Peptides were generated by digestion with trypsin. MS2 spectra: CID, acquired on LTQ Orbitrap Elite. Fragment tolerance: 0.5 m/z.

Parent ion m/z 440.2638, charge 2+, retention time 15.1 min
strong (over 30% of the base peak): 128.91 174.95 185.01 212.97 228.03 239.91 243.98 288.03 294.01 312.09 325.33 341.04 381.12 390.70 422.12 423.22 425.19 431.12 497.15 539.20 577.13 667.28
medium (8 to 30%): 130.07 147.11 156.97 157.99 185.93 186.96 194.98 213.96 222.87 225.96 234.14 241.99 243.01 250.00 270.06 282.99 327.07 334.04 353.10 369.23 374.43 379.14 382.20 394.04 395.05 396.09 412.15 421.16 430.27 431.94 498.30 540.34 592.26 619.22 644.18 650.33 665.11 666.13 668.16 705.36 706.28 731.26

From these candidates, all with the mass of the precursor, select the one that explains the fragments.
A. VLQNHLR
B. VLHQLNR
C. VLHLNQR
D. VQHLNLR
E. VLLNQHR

VLQNHLR, option A. Looking at matched b and y ions, we get 13 for A, 8 for B, 8 for C, 9 for D and 8 for E.

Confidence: 0.99
Fragment matches:
m/z 156.97: y1-H2O
m/z 174.95: y1
m/z 185.01: a2
m/z 194.98: b2-H2O
m/z 212.97: b2
m/z 270.06: y2-H2O or y4^2
m/z 288.03: y2
m/z 334.04: y5^2
m/z 341.04: b3
m/z 390.70: y6^2
m/z 425.19: y3
m/z 431.12: precursor-H2O^2
m/z 539.20: y4
m/z 540.34: y4 isotope
m/z 592.26: b5
m/z 667.28: y5
m/z 668.16: y5 isotope
m/z 705.36: b6